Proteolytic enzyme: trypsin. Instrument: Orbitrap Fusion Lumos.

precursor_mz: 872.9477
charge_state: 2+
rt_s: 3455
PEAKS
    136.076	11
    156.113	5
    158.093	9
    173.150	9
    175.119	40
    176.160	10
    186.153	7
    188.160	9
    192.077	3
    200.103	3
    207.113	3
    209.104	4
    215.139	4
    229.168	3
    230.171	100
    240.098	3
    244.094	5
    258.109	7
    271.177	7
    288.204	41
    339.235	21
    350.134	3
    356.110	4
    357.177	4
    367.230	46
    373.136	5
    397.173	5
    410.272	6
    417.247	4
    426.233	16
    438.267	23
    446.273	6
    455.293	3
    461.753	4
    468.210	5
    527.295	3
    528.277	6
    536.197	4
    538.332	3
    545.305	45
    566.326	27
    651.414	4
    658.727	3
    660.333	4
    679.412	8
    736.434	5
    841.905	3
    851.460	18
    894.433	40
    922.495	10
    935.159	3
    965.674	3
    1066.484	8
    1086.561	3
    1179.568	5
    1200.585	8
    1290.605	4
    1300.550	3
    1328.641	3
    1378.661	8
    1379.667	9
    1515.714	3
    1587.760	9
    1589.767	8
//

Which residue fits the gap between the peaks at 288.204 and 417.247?
Between the peaks lies a gap of 129.043, matching glutamate (E), for which the residue mass is 129.043.

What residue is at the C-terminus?
R, that is, arginine.

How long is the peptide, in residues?
Peptide length = 13 residues.

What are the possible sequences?
(tmt)-HAQLGDAYDQEIR
Est. probability: 99%
Other candidates: none found

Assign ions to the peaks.
136.076 imm Y; 158.093 y1-NH3; 175.119 y1; 200.103 internal AQ; 230.171 cleaved tag; 240.098 internal QE-H2O; 244.094 internal DQ; 258.109 internal QE; 271.177 y2-NH3; 288.204 y2; 339.235 a1; 350.134 internal DAY; 357.177 internal LGDA; 367.230 b1; 373.136 internal DQE; 410.272 a2; 417.247 y3; 426.233 b6++; 438.267 b2; 461.753 b7++; 527.295 y4-H2O; 528.277 y4-NH3; 536.197 internal YDQE; 538.332 a3; 545.305 y4; 566.326 b3; 651.414 a4; 660.333 y5; 679.412 b4; 736.434 b5; 851.460 b6; 894.433 y7; 922.495 b7; 1066.484 y9; 1179.568 y10; 1200.585 b9; 1290.605 y11-NH3; 1328.641 b10; 1378.661 y12; 1379.667 y12 isotope

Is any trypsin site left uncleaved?
Zero.

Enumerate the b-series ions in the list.
b1, b2, b3, b4, b5, b6, b7, b9 and b10.

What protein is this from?
Neurofilament medium polypeptide (Nefm, P08553), residues 141 to 153.

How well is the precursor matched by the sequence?
The expected m/z is 872.9444, making the error +3.7 ppm.